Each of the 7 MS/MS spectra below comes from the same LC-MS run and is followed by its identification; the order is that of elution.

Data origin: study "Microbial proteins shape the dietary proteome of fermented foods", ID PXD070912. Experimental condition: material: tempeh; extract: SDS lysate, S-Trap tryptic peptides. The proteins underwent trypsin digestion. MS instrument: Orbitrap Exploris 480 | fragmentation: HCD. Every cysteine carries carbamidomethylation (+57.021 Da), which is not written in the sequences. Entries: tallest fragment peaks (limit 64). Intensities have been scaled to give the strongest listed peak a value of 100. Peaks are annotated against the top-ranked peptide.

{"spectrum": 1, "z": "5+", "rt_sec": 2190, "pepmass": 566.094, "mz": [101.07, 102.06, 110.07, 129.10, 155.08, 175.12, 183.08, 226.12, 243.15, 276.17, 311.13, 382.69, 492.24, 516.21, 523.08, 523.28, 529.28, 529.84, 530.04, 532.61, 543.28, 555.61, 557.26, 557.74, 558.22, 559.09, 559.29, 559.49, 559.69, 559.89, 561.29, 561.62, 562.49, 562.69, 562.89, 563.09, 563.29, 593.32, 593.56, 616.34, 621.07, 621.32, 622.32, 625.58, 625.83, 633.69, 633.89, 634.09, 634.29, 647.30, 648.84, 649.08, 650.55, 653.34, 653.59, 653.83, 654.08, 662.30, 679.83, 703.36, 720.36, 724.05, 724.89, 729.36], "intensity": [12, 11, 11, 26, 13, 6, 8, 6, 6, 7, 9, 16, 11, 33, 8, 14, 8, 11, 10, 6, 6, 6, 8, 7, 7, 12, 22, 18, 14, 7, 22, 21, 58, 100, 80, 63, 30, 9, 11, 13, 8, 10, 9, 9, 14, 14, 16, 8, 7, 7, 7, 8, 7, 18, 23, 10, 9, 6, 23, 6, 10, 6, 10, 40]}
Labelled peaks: 175.12 y1 | 276.17 y2 | 492.24 y4 | 720.36 y6 | 724.89 y13++ | 724.05 y19+++ | 183.08 b2-NH3 | 311.13 b3-NH3 | 101.07 a1 | 562.49 p-H2O^5 | 562.69 p-NH3^5 | 102.06 imm(E) | 110.07 imm(H) | 562.89 p-NH3^5 isotope | 563.09 p-NH3^5 2nd isotope | 563.29 p-NH3^5 3rd isotope
Sequence: QAQETVHQAQKETATKAQKDISETR
Probability correct: 90%

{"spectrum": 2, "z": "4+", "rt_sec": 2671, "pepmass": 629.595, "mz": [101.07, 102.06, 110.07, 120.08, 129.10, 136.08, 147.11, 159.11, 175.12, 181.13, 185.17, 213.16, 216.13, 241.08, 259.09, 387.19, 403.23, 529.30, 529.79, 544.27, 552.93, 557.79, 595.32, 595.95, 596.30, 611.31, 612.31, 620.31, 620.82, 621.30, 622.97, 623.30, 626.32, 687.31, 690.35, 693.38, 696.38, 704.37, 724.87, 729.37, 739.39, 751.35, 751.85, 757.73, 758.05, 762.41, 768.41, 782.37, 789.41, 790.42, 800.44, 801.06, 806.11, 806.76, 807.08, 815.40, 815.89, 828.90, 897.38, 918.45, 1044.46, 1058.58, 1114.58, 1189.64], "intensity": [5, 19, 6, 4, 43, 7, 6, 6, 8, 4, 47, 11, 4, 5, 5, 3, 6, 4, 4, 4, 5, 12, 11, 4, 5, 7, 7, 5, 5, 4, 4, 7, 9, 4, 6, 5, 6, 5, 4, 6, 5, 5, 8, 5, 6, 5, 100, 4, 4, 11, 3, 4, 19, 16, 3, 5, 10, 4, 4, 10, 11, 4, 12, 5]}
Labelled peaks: 175.12 y1 | 690.35 y6 | 789.41 y7 | 918.45 y8 | 1114.58 y10 | 557.79 y10++ | 626.32 y11++ | 696.38 y18+++ | 739.39 y19+++ | 768.41 y20+++ | 806.11 y21+++ | 213.16 b2 | 762.41 b7-H2O | 185.17 a2 | 241.08 internal EE-H2O | 259.09 internal EE | 102.06 imm(E) | 110.07 imm(H)
Sequence: VISETLHKKEVHPVEVTEEGVR
Probability correct: 90%

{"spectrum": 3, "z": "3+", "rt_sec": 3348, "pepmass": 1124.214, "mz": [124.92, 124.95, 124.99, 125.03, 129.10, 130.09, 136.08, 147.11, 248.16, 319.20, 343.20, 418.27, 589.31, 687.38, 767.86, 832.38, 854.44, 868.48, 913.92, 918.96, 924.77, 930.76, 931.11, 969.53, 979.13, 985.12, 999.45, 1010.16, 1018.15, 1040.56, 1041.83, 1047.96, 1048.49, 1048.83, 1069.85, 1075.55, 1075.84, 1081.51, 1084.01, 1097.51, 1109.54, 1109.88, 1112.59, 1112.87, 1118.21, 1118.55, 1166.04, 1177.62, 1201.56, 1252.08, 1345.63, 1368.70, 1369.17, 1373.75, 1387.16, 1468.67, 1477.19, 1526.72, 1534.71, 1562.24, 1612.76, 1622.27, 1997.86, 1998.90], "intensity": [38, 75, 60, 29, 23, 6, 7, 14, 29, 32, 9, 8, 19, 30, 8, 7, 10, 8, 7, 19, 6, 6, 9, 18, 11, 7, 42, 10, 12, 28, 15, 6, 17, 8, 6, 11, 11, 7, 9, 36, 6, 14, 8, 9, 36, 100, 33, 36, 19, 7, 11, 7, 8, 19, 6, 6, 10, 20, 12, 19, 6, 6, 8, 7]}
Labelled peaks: 147.11 y1 | 248.16 y2 | 319.20 y3 | 418.27 y4 | 868.48 y8 | 969.53 y9 | 1040.56 y10 | 1177.62 y11 | 589.31 y11++ | 1373.75 y13 | 687.38 y13++ | 854.44 y16++ | 918.96 y17++ | 1010.16 y27+++ | 1048.49 y28+++ | 1081.51 y29+++ | 343.20 b3 | 1534.71 b13 | 767.86 b13++ | 832.38 b14++ | 913.92 b15++ | 999.45 b17++ | 1047.96 b18++ | 1097.51 b19++ | 1166.04 b20++ | 1201.56 b21++ | 1252.08 b22++ | 1477.19 b26++ | 1526.72 b27++ | 1562.24 b28++ | 1612.76 b29++ | 129.10 y1-H2O | 130.09 y1-NH3 | 1387.16 b25-NH3++ | 1468.67 b26-NH3++ | 1118.21 p-H2O+++ | 1118.55 p-NH3+++ | 136.08 imm(Y)
Sequence: KVDEYGNVERQTDEYGNPVHATSVTYVATK
Probability correct: 90%

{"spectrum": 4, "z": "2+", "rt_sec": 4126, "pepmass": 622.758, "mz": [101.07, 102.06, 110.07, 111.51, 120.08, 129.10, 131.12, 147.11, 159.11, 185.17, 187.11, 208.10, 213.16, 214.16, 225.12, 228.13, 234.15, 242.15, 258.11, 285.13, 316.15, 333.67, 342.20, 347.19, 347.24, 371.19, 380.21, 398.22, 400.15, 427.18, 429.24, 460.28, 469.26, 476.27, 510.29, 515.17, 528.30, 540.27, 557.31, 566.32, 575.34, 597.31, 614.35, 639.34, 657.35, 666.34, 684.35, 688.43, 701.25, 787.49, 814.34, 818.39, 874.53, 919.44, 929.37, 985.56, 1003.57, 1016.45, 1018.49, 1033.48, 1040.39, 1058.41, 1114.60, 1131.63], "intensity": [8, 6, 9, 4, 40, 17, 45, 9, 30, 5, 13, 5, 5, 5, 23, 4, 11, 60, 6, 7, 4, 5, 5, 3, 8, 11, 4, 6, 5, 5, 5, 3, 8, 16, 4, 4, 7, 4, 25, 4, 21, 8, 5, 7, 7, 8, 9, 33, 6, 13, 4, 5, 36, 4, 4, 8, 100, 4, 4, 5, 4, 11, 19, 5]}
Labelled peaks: 400.15 y3 | 515.17 y4 | 701.25 y5 | 814.34 y6 | 929.37 y7 | 1058.41 y8 | 187.11 b2 | 316.15 b3 | 1040.39 y8-H2O | 159.11 a2 | 102.06 imm(E) | 110.07 imm(H)
Sequence: SVEDIWDHED
Probability correct: 90%
Likely interfering peptide: HFLAQSFNTNEDIAEK [z=3] - 147.11 y1 | 285.13 b2 | 347.19 y3 | 398.22 b3 | 460.28 y4 | 469.26 b4 | 597.31 b5 | 684.35 b6 | 818.39 y7 | 919.44 y8 | 1033.48 y9

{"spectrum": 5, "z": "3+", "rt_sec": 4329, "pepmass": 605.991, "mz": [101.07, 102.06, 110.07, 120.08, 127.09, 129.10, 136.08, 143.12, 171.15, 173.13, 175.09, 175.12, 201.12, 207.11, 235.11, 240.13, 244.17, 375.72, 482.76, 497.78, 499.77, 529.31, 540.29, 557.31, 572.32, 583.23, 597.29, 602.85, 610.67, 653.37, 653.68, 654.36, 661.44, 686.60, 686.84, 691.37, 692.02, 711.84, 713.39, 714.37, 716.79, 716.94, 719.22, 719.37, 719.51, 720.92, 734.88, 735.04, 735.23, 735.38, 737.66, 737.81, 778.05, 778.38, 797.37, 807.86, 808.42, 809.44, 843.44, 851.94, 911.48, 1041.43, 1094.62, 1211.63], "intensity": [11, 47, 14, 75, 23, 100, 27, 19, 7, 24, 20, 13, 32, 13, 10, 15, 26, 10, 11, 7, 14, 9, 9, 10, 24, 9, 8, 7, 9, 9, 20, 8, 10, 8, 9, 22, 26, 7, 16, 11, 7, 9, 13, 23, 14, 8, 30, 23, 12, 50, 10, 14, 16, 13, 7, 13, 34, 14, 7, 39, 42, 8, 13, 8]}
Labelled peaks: 244.17 y2 | 911.48 y8 | 1211.63 y11 | 691.37 y13++ | 734.88 y14++ | 808.42 y15++ | 851.94 y16++ | 201.12 b2 | 129.10 y1-H2O | 540.29 y10-NH3++ | 778.38 b15-NH3++ | 173.13 a2 | 102.06 imm(E) | 120.08 imm(F)
Sequence: ISFSGIDGKPEDVLNPK
Probability correct: 90%

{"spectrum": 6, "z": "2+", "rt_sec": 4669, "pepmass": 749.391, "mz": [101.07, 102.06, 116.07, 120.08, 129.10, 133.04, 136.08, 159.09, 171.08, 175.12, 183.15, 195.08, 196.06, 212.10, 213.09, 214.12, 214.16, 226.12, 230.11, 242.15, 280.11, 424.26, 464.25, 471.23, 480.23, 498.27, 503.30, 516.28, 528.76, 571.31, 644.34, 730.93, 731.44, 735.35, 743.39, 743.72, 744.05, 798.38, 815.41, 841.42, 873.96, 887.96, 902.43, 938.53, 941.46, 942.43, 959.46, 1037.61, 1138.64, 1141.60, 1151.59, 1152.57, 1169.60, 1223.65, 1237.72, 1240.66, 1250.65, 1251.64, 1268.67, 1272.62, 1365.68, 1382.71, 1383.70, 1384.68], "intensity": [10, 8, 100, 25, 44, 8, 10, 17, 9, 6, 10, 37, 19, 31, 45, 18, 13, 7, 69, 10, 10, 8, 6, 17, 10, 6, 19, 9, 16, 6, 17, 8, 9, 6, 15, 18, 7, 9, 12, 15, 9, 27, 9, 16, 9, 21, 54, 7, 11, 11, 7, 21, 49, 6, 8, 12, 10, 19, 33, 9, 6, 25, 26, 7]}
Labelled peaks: 116.07 y1 | 230.11 y2 | 516.28 b4 | 644.34 b5 | 815.41 b7 | 902.43 b8 | 959.46 b9 | 480.23 b9++ | 528.76 b10++ | 1169.60 b11 | 1268.67 b12 | 1382.71 b13 | 212.10 y2-H2O | 213.09 y2-NH3 | 424.26 y4-H2O | 798.38 b7-NH3 | 941.46 b9-H2O | 942.43 b9-NH3 | 471.23 b9-H2O++ | 1151.59 b11-H2O | 1152.57 b11-NH3 | 1250.65 b12-H2O | 1251.64 b12-NH3 | 1365.68 b13-NH3 | 1141.60 a11 | 214.12 internal VN | 101.07 imm(Q) | 136.08 imm(Y)
Sequence: [-17.0265]-QLKYQGNSGPLVNP
Probability correct: 99%

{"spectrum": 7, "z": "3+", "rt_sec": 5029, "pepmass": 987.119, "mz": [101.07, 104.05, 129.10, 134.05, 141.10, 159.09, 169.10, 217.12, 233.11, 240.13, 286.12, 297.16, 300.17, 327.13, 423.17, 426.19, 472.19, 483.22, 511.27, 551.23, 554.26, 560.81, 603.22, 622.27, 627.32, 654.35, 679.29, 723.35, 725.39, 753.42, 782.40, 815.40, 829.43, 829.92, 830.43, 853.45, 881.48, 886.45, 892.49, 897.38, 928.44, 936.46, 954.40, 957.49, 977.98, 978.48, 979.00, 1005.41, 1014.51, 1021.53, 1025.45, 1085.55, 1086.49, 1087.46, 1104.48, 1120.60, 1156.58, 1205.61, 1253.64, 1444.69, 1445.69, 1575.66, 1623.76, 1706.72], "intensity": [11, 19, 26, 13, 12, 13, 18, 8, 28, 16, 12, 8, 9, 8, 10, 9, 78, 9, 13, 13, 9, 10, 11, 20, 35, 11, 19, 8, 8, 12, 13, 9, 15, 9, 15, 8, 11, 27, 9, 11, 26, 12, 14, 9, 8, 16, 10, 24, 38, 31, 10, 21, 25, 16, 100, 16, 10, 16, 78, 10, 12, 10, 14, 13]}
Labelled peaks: 134.05 y1 | 233.11 y2 | 829.43 y7 | 886.45 y8 | 957.49 y9 | 1014.51 y10 | 1085.55 y11 | 1156.58 y12 | 1253.64 y13 | 627.32 y13++ | 928.44 y19++ | 423.17 b3 | 551.23 b5 | 622.27 b6 | 679.29 b7 | 1005.41 b11 | 1104.48 b12 | 1575.66 b17 | 1706.72 b18 | 1087.46 b12-NH3 | 141.10 internal PA-CO | 169.10 internal PA | 240.13 internal PAA | 286.12 internal PMG | 297.16 internal AAGP | 327.13 internal PGGD | 472.19 internal PMGAD | 101.07 imm(Q) | 104.05 imm(M) | 830.43 y7 isotope
Sequence: MYQGAAGPGGDVPMGADMPAAGAGPKIEEVD
Probability correct: 99%